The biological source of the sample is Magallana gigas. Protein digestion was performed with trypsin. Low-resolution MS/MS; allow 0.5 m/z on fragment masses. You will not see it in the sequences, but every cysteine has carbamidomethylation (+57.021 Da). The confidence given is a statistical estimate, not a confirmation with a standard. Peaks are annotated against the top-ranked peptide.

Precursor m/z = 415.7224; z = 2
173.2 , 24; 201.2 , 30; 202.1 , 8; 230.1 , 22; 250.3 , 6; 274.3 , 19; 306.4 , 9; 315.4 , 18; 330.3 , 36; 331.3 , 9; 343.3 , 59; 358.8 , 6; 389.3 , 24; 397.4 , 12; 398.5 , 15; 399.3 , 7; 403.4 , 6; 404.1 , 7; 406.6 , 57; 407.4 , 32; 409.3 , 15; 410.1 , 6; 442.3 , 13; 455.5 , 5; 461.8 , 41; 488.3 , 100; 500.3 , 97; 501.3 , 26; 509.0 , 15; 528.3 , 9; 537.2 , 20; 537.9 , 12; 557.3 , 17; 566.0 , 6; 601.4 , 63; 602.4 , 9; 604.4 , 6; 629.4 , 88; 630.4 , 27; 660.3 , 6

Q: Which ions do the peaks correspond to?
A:
ion	m/z
y_2	274.3
y_3	389.3
y_4	488.3
y_5	601.4
y_6(2+)	358.8
b_2	230.1
b_3	343.3
b_4	442.3
b_5	557.3
a_3	315.4
precursor-H2O(2+)	406.6
y_5+i	602.4

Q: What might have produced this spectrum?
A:
  NDIVDVR: high, 99%

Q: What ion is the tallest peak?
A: m/z 488.3: y_4, the last 4 residues (VDVR), charge 1+.